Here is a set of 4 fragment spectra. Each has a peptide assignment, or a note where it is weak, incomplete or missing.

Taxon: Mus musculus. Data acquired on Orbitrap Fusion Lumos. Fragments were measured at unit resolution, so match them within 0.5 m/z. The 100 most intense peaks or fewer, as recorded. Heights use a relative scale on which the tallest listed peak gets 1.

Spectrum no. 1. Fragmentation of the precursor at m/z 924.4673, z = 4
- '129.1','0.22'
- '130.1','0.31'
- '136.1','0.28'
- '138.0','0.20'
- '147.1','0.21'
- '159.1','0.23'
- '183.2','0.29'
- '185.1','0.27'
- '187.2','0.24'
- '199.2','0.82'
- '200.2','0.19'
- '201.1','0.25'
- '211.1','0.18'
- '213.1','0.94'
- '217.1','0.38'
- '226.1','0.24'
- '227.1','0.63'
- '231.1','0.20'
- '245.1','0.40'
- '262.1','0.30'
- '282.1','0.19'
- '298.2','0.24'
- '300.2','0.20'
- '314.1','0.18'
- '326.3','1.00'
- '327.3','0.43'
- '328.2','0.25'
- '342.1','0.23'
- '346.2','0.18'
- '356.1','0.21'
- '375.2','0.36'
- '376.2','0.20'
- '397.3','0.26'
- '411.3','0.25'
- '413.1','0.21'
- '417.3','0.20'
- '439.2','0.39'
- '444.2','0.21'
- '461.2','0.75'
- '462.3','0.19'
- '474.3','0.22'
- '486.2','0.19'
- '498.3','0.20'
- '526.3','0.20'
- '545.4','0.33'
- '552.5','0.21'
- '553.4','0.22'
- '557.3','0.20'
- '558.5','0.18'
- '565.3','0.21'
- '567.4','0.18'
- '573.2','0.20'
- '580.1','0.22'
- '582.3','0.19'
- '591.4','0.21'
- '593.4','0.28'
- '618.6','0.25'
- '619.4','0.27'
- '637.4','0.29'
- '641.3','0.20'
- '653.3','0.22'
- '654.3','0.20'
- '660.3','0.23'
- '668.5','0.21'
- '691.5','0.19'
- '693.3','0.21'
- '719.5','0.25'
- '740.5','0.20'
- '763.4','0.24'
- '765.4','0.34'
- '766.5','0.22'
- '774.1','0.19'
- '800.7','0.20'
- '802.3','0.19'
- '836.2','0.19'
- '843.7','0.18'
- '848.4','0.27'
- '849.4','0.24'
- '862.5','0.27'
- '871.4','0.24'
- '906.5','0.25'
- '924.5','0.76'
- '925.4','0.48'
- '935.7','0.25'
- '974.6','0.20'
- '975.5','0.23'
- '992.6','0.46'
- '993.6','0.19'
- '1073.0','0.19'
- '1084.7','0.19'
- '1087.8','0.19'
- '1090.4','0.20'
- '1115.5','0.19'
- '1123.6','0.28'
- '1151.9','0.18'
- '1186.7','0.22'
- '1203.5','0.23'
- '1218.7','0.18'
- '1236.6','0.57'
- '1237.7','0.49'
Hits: {"LIEGLKS(ph)PDTSLLLPDLLPM(ox)TDPFGSTSDAVIDK": "85%", "LIEGLKSPDT(ph)SLLLPDLLPM(ox)TDPFGSTSDAVIDK": "5%", "LIEGLKSPDTS(ph)LLLPDLLPM(ox)TDPFGSTSDAVIDK": "5%"}
The peaks do not settle the modification site.
Annotation for the leading candidate:
mz,ion
129.1,y1-H2O+
130.1,y1-NH3+
147.1,y1+
199.2,a2+
227.1,b2+
245.1,y2-NH3+
262.1,y2+
375.2,y3+
474.3,y4+
498.3,a5+
526.3,b5+
545.4,y5+
637.4,b6-NH3+
660.3,y6+
848.4,y8+
975.5,y10-NH3+
992.6,y10+
993.6,y10+ M+1
1123.6,b11-H3PO4+ or b21-H3PO4++
1236.6,y12+

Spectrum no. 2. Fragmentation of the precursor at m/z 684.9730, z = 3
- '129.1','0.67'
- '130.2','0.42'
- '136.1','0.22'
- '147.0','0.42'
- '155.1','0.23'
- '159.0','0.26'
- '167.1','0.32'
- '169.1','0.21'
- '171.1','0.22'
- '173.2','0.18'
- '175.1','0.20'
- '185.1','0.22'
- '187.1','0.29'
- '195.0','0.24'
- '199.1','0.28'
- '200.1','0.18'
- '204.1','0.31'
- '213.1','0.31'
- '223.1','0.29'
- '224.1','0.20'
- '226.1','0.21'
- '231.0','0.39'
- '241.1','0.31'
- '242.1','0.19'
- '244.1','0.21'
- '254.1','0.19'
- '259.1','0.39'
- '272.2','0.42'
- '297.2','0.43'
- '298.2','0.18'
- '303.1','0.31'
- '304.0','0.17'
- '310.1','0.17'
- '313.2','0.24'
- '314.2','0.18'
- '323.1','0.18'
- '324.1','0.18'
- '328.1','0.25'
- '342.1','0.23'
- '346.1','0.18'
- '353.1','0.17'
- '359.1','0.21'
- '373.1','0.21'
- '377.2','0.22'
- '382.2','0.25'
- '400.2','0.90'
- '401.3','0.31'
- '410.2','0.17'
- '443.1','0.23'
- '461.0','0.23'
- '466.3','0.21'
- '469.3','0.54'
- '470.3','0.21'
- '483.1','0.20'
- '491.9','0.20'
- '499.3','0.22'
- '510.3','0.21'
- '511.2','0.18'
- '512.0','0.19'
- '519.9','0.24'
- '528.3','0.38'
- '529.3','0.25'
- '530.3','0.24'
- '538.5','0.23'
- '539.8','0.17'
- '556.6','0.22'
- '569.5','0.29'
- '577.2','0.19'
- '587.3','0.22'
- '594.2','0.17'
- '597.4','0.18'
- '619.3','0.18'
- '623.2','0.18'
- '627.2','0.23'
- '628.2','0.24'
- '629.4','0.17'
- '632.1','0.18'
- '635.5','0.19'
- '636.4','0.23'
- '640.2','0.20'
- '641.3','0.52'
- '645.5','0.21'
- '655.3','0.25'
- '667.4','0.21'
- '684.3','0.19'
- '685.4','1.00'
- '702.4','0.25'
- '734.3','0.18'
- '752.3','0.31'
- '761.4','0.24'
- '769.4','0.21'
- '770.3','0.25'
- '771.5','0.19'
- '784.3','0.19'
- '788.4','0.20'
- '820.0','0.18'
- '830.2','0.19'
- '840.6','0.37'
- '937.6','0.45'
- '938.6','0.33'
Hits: {"EESDSEEET(ph)PAQIKPVGK": "55%", "EESDS(ph)EEETPAQIKPVGK": "40%", "EES(ph)DSEEETPAQIKPVGK": "5%"}
The peaks do not settle the modification site.
Annotation for the leading candidate:
mz,ion
129.1,y1-H2O+
147.0,y1+
204.1,y2+
231.0,a2+
259.1,b2+
303.1,y3+
346.1,b3+
382.2,y4-H2O+
400.2,y4+
401.3,y4+ M+1
443.1,b4-H2O+
461.0,b4+
469.3,y9++
528.3,y5+
641.3,y6+
769.4,y7+
840.6,y8+
937.6,y9+
938.6,y9+ M+1

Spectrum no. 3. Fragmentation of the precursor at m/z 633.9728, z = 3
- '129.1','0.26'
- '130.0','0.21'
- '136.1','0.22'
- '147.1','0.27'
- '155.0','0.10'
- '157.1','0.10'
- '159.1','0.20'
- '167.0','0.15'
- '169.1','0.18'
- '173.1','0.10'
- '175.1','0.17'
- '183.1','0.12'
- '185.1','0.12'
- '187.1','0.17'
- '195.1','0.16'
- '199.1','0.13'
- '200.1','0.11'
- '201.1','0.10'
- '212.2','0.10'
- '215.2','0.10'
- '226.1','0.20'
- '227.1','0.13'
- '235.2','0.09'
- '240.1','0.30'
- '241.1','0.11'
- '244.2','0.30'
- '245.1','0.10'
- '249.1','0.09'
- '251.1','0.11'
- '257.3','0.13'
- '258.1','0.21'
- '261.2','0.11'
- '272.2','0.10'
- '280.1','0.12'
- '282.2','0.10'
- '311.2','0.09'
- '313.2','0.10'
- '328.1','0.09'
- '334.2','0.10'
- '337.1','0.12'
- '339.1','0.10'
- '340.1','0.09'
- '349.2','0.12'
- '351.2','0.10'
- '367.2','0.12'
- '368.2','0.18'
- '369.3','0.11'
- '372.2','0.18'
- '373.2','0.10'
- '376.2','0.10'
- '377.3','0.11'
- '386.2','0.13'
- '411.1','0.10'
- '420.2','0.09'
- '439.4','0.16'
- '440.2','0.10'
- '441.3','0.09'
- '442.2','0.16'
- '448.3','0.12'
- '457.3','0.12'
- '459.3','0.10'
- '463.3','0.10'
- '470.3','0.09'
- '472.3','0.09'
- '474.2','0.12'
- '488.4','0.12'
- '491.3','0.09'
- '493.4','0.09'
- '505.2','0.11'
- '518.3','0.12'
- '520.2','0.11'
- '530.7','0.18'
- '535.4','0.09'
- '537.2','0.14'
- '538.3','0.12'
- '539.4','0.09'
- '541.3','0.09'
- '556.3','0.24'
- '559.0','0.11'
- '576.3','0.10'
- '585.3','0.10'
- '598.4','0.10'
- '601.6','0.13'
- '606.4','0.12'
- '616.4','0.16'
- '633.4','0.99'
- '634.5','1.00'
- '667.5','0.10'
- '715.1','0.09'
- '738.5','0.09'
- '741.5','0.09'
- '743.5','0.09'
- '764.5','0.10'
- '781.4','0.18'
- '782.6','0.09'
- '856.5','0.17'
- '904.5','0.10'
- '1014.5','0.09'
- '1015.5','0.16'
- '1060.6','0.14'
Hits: {"EQQAWVIS(ph)PPQPSPQK": "98%"}
Annotation:
mz,ion
147.1,y1+
159.1,imm. W
258.1,b2+
372.2,y3+
386.2,b3+
459.3,y4+
556.3,y5+
601.6,p-H3PO4+++
781.4,y7+

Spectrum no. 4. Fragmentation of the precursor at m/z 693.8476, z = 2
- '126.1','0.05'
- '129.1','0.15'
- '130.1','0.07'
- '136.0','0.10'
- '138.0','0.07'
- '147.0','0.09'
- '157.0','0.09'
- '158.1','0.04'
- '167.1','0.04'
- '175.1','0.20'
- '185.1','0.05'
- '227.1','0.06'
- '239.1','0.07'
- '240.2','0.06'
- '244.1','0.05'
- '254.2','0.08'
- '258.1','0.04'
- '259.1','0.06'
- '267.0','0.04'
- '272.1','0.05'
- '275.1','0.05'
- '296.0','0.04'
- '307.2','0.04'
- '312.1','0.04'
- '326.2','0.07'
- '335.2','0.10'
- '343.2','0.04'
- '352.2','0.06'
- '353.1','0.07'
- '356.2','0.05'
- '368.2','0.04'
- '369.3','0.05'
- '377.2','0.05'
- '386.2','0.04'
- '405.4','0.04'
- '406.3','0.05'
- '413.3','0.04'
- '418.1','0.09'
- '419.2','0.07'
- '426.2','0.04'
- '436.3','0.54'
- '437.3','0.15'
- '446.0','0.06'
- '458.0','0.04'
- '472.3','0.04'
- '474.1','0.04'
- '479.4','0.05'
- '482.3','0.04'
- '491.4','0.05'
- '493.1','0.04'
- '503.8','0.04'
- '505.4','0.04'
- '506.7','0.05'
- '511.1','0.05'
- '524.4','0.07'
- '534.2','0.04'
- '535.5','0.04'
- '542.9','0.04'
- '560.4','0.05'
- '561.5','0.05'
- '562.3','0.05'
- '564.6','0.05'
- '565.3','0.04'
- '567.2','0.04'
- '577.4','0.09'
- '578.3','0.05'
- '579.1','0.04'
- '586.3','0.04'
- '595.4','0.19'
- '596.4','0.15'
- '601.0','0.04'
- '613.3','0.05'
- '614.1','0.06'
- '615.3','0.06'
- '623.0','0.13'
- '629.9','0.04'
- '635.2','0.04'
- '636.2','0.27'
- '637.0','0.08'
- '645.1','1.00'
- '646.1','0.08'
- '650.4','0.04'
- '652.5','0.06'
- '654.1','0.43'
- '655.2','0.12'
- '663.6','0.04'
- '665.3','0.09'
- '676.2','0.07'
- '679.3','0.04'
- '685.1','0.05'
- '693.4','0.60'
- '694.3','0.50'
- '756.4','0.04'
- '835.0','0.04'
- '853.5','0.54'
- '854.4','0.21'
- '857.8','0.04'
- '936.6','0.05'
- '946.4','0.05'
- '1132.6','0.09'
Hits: no reliable match